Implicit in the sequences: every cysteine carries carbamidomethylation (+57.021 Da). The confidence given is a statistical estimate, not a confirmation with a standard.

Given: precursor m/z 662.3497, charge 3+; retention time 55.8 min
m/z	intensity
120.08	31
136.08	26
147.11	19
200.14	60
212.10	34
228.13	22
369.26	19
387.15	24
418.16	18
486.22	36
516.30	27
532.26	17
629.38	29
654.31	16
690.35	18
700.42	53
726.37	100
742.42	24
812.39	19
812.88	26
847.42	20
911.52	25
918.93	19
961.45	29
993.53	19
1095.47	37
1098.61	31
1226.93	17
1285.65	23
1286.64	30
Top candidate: RVLM(+15.99)LAPNLNEELEAEK
Confidence: 0.99
Mods: oxidation on M4
Theoretical neutral mass: 1984.0299 Da
Precursor error: -1.3 ppm
Source protein: hydroxyacid-oxoacid transhydrogenase (AO090003000243, Q2ULW4)
Location: 468-484
Residues whose order the peaks leave open: R1-L3, P7-N8, E11-E16
Fragment assignments:
y1 147.11
y7 847.42
y8 961.45
b3 369.26
b4 516.30
b5 629.38
b6 700.42
b8 911.52
y13-H2O++ 726.37
b2-NH3++ 120.08
b12-NH3++ 690.35
internal NL-CO 200.14
internal PN 212.10
internal NL 228.13
internal LNEE 486.22

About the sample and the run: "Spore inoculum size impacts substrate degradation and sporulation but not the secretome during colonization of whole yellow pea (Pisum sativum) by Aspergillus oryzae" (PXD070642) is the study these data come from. Species listed for the study: Lathyrus oleraceus and Aspergillus oryzae RIB40. Sample conditions: material: aqueous extract of colonized pea; time: 7 days; medium: whole yellow pea (solid-state fermentation). Enzyme: trypsin. The instrument was Orbitrap Exploris 480.